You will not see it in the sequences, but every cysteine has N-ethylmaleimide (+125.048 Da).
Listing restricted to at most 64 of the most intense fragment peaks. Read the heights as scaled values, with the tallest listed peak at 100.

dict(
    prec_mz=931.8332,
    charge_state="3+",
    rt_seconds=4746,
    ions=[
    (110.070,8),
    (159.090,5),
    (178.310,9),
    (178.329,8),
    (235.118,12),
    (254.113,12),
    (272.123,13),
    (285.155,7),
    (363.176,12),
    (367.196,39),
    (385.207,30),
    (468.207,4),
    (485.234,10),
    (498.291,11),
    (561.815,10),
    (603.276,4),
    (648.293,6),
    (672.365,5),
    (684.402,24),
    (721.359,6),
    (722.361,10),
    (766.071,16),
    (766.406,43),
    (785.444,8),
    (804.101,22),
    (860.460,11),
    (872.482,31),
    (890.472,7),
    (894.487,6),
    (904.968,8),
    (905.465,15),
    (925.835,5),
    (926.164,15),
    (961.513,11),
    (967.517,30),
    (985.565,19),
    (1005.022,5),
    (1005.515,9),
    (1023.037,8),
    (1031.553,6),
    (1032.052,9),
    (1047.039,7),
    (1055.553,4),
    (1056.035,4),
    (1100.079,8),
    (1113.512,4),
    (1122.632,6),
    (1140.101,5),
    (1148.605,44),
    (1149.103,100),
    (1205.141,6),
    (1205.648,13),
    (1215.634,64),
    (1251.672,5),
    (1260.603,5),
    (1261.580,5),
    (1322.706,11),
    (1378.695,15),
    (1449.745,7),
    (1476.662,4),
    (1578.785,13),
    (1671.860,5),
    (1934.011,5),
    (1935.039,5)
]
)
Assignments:
* 110.070 = H immonium
* 235.118 = internal PH
* 254.113 = b3-H2O
* 272.123 = b3
* 363.176 = internal PHQ
* 367.196 = b4-H2O
* 385.207 = b4
* 498.291 = b5
* 561.815 = y10 2+
* 684.402 = y6
* 785.444 = y7
* 860.460 = b8
* 872.482 = y8
* 904.968 = b18 2+
* 905.465 = b18 2+ iso1
* 925.835 = precursor-H2O 3+
* 926.164 = precursor-NH3 3+
* 961.513 = b19 2+
* 967.517 = y19 2+
* 985.565 = y9
* 1005.022 = b20 2+
* 1005.515 = b20 2+ iso1
* 1023.037 = y20-NH3 2+
* 1031.553 = y20 2+
* 1032.052 = y20 2+ iso1
* 1047.039 = b21-NH3 2+
* 1055.553 = b21 2+
* 1100.079 = y21 2+
* 1122.632 = y10
* 1140.101 = y22-NH3 2+
* 1148.605 = y22 2+
* 1149.103 = y22 2+ iso1
* 1205.141 = y23 2+
* 1205.648 = y23 2+ iso1
* 1251.672 = y11
* 1322.706 = y12
* 1671.860 = b17
* 1934.011 = y19
Possible sequences:
1. (ac)-AASILPHQPTAASAIAEHLSTPPTLTR (confident)
Molecular formula: C123H201N35O39
Calculated mass: 2792.4821 Da
Precursor mass error: -1.5 ppm
Explained intensity: 66%
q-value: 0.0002
Precursor neutral mass: 2792.478 Da
Order not fixed by the main ion series: A1-S3, P9-I15, P22-R27

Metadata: Organisms in this study: Yarrowia lipolytica and Rhodotorula toruloides. The sample: strain: IFO0880; material: cells; method: label-free data-dependent acquisition, Orbitrap Fusion Lumos. Protein cleavage by trypsin. Fragmentation by HCD.